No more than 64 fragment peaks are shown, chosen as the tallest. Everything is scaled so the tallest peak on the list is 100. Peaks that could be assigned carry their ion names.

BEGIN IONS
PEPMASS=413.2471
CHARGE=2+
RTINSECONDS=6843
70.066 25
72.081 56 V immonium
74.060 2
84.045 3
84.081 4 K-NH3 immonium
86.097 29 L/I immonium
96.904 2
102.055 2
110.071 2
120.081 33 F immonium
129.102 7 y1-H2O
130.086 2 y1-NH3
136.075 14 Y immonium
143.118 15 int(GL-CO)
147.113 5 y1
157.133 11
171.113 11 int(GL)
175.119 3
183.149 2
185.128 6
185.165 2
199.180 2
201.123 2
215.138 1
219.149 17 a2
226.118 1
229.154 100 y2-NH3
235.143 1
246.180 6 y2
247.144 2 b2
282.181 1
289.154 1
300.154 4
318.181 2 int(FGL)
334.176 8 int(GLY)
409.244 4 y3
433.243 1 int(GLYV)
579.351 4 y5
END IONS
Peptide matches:
- VFGLYVK, 0.90
Modified residues: none
Calculated mass: 824.4796 Da
Precursor mass error: +0.0 ppm
Matched intensity: 81%
Measured neutral mass: 824.480 Da
Residues whose order the peaks leave open: V1-F2, G3-L4

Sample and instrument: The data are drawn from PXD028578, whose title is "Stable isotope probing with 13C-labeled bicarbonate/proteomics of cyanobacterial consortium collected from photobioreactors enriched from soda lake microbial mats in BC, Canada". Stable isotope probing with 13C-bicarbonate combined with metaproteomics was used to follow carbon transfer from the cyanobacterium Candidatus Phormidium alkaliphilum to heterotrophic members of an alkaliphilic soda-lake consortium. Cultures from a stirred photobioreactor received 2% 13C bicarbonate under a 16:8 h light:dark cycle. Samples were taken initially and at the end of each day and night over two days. Peptides were generated by digestion with trypsin. Instrument: Q Exactive, HCD.